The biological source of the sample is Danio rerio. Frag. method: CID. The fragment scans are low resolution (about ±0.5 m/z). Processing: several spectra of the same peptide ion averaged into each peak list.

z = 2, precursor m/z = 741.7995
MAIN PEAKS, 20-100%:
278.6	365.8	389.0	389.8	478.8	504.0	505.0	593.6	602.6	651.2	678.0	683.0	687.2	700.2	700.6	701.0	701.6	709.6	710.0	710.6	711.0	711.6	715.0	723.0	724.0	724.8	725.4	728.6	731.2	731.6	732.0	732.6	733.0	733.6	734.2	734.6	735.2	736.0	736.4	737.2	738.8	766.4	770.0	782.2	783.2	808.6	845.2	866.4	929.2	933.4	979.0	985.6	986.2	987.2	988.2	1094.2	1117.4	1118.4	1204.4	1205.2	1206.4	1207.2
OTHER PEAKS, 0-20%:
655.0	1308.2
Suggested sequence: M[+15.9949]MSMGM[+15.9949]MFDTIR
Probability correct: 0.55
Next best: MM[+15.9949]SMGM[+15.9949]MFDTIR - 0.40
Same sequence; the site is what is uncertain.
Fragment ions for the leading candidate:
ion	m/z
y_8	986.2
precursor-H2O++	732.6
y_4	504.0
y_10	1204.4
y_5	651.2
y_9	1117.4
y_6	782.2
y_8 isotope	987.2
y_3	389.0
b_6	701.0
b_9	1094.2
y_4 isotope	505.0
y_9 isotope	1118.4
y_7	929.2
b_4-H2O	478.8
b_8	979.0
y_6 isotope	783.2
b_6-H2O	683.0
y_10++	602.6
b_3	365.8
b_11	1308.2